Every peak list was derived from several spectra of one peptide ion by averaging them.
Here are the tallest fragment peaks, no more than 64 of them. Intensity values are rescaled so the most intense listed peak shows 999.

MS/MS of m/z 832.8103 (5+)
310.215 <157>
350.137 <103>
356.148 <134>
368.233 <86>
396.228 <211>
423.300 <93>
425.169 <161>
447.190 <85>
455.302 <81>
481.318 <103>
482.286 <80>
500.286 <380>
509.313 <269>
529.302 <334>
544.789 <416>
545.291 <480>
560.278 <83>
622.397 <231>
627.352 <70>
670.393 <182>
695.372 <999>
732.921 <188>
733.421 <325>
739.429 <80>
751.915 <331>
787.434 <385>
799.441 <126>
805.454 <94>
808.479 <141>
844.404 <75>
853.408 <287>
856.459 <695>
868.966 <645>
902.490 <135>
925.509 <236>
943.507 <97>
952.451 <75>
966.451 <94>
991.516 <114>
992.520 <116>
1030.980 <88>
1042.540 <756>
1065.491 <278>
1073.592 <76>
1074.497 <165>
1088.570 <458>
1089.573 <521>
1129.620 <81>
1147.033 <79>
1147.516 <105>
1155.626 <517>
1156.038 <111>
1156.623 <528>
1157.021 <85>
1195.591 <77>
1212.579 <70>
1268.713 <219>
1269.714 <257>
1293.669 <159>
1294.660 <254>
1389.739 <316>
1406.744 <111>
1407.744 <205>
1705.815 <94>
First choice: DKNVAVFDTAFHQTMPEESYLYALPYNLYKEHGIR (good)
PTMs: none | Calculated mass: 4159.0150 Da | Species: Escherichia coli
Ion assignments:
356.15: internal PEE
482.29: y4
627.35: b6
695.37: y11++
739.43: y6
751.92: y12++
787.43: y13++
844.40: b15-H2O++
853.41: b15++
868.97: y14++
902.49: y7
925.51: y15++
966.45: b17++
1030.98: b18++
1065.49: b19-H2O++
1074.50: b19++
1129.62: y9
1147.03: b20-H2O++
1147.52: b20-NH3++
1156.04: b20++
1212.58: b21++
1389.74: y11
1705.82: b15

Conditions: Taxonomy: Escherichia coli. For these spectra the fragmentation method was HCD.